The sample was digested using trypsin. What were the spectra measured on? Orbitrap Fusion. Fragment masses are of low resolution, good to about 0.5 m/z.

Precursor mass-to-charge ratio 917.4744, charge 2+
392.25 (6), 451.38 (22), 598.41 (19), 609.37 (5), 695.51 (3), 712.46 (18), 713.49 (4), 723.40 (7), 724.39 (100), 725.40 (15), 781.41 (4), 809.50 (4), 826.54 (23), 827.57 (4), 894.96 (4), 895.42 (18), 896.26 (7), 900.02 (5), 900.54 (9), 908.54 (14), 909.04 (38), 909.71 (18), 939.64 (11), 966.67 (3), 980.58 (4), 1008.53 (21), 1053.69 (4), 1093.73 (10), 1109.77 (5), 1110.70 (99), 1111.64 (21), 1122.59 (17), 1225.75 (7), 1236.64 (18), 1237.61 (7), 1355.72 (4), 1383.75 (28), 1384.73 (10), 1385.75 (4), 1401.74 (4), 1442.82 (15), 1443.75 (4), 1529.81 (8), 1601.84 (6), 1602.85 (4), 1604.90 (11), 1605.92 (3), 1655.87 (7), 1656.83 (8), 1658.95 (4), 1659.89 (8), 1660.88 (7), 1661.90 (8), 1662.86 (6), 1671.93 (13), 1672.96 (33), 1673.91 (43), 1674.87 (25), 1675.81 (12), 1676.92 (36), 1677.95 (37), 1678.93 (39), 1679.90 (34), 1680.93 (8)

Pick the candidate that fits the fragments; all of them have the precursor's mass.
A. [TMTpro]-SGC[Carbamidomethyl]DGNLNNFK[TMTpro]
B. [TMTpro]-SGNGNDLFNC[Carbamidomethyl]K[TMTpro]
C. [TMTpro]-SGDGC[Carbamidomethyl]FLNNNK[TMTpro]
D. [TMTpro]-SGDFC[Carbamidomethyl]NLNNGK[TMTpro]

A, namely [TMTpro]-SGC[Carbamidomethyl]DGNLNNFK[TMTpro].

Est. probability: 99%
Assignments: 392.25 is b1 | 451.38 is y1 | 598.41 is y2 | 609.37 is b3 | 695.51 is y3-NH3 | 712.46 is y3 | 713.49 is y3 isotope | 724.39 is b4 | 725.40 is b4 isotope | 781.41 is b5 | 809.50 is y4-NH3 | 826.54 is y4 | 827.57 is y4 isotope | 895.42 is b6 | 896.26 is b6 isotope | 908.54 is parent-H2O++ | 939.64 is y5 | 980.58 is a7 | 1008.53 is b7 | 1053.69 is y6 | 1093.73 is y7-NH3 | 1110.70 is y7 | 1111.64 is y7 isotope | 1122.59 is b8 | 1225.75 is y8 | 1236.64 is b9 | 1237.61 is b9 isotope | 1355.72 is a10 | 1383.75 is b10 | 1384.73 is b10 isotope | 1442.82 is y10 | 1443.75 is y10 isotope